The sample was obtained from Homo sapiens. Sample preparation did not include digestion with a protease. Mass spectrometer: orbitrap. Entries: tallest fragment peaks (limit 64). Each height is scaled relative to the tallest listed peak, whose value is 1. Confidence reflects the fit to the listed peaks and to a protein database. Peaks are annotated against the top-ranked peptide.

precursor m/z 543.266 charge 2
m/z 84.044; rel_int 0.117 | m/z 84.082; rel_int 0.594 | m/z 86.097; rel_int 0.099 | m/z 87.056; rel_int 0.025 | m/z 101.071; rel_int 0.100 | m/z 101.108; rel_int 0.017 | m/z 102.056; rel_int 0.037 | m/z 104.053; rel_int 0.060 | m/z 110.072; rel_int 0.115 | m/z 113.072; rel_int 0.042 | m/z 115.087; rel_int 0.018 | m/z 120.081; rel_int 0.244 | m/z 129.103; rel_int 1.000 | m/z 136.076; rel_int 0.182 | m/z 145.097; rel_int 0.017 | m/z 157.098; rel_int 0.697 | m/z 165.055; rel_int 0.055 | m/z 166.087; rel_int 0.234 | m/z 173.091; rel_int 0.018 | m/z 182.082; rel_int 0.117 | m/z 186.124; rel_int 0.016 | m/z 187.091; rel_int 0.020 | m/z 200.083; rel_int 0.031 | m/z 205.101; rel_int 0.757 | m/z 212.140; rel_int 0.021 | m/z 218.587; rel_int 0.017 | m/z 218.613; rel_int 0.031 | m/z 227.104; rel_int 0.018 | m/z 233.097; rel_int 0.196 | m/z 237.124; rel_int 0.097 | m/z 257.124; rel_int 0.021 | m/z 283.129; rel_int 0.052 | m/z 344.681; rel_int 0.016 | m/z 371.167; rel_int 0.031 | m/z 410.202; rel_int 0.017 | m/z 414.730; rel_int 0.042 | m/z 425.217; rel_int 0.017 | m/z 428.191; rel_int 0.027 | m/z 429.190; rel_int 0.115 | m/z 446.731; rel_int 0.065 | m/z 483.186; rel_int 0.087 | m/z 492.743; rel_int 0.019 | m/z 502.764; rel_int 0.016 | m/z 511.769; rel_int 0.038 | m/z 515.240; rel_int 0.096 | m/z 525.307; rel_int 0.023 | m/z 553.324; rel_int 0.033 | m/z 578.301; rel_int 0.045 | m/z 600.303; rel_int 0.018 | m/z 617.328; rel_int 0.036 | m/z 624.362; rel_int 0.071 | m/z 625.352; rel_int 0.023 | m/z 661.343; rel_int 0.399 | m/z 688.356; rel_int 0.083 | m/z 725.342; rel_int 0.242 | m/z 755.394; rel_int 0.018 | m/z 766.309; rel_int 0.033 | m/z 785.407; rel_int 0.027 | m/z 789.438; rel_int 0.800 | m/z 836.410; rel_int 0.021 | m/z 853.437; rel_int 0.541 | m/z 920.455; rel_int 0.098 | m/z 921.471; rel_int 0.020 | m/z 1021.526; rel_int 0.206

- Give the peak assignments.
  166.09: y1+, 237.12: y2+, 578.30: y5+, 725.34: y6+, 853.44: y7+, 492.74: y8++, 233.10: b2+, 920.46: b8+, 661.34: y6-CH4SO+, 789.44: y7-CH4SO+, 836.41: y7-NH3+, 785.41: b7-CH4SO+, 205.10: a2+, 257.12: GQA internal, 84.04: imm Q-NH3, 84.08: imm K-NH3, 101.07: imm Q, 101.11: imm K, 104.05: imm M, 120.08: imm F

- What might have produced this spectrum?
  TMKM(+15.99)RGQAF (prob. 99%)

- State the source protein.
  U2 small nuclear ribonucleoprotein B'' (SNRPB2, P08579), residues 45 to 53.